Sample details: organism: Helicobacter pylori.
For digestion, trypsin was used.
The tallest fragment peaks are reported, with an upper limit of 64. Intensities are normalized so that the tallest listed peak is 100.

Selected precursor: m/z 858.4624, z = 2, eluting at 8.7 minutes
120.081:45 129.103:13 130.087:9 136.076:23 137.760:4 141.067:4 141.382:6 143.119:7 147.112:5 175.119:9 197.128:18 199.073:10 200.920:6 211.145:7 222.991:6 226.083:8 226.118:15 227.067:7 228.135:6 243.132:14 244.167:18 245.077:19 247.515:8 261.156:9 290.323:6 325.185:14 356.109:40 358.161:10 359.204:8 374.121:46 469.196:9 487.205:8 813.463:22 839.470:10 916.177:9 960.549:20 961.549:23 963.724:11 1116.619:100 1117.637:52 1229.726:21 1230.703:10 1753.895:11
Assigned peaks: 120.081 (imm F), 129.103 (y1-H2O), 130.087 (y1-NH3), 147.112 (y1), 211.145 (internal LP), 227.067 (b2-H2O), 244.167 (y2), 245.077 (b2), 356.109 (b3-H2O), 358.161 (internal DEL), 374.121 (b3), 469.196 (b4-H2O), 487.205 (b4), 813.463 (y7), 960.549 (y8), 961.549 (y8 13C), 1116.619 (y10), 1229.726 (y11)
Possible sequences:
1. EDELLGVFVLEDLPK (prob. 99%)
Elemental formula: C79H126N16O26
Precursor mass error: +4.3 ppm
Share of listed intensity explained: 60%
Bond coverage: 8 of 14
Precursor neutral mass: 1714.910 Da
Order not shown by the fragments: E1-D2, G6-V7, V9-L13